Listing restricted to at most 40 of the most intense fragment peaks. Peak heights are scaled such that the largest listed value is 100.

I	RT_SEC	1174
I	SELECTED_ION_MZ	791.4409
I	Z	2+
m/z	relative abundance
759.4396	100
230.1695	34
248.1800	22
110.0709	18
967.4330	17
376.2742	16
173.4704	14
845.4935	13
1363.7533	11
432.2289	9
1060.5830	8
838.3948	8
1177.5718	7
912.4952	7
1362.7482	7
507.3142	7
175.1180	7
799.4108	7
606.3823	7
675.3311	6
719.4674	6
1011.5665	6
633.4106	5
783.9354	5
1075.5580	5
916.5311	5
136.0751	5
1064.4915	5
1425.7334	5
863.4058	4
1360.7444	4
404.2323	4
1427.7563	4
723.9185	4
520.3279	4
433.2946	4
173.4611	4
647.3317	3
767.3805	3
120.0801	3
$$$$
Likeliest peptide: (tmt)-SDM(ox)ANVIVMK(tmt)
How sure: 0.90
Molecular formula: C62[13C]8H122N14[15N]2O20S2
Intensity explained: 51%
Bond coverage: 5 of 9
Protein: 3-hydroxyisobutyryl-CoA hydrolase (CTHT_0061360, G0SFA5)
Location: 117-126
Explained peaks:
230.1695  intact tag
376.2742  y1
404.2323  a2
432.2289  b2
507.3142  y2
606.3823  y3
719.4674  y4
759.4396  prec-CH4SO²⁺
799.4108  b6-CH4SO
863.4058  b6
912.4952  b7-CH4SO
1011.5665  b8-CH4SO
1075.5580  b8

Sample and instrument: Sample organism: Thermochaetoides thermophila. Conditions of this sample: strain: CGMCC 3.17990; material: mycelium; medium: CCM medium; time: 3 days growth; temperature: 30, 50 and 55 °C mixed in one TMT set; fraction: 12. Protein digestion was performed with trypsin. The mass spectrometer used was Q Exactive Plus, with HCD as the fragmentation method.